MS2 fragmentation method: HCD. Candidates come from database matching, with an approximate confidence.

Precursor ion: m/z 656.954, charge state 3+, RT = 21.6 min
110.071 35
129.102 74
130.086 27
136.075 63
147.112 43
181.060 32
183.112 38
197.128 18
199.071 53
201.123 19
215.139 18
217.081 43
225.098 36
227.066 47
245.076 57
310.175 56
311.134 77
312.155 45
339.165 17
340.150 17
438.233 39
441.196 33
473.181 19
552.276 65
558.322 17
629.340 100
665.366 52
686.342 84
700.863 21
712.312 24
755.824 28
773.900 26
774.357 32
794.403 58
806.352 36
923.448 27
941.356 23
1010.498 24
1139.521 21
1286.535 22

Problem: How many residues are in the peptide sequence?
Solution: The peptide is 17 residues long.

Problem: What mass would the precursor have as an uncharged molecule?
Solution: Multiplying (m/z − 1.00728) by 3 gives a neutral mass of 1967.840 Da.

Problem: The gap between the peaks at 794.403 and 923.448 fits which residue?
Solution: The gap amounts to 129.045; the matching residue is glutamate (E) at residue mass 129.043.

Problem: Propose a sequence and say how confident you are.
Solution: EDITSHM(ox)ESEELNGAYK (99%)

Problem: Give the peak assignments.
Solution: 110.071: imm(H), 129.102: y1-H2O, 130.086: y1-NH3, 136.075: imm(Y), 147.112: y1, 197.128: int IT-H2O, 215.139: int IT, 217.081: a2, 225.098: int SH, 227.066: b2-H2O, 245.076: b2, 310.175: y2, 340.150: b3-H2O, 438.233: y4, 441.196: b4-H2O, 473.181: int TSHM(ox), 552.276: y5, 665.366: y6, 712.312: y12 2+, 755.824: y13 2+, 794.403: y7, 806.352: y14 2+, 923.448: y8, 941.356: b8-H2O, 1139.521: y10, 1286.535: y11

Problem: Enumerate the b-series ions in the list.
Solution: b2.

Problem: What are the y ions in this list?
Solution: y1, y2, y4, y5, y6, y7, y8, y10, y11, y12, y13 and y14.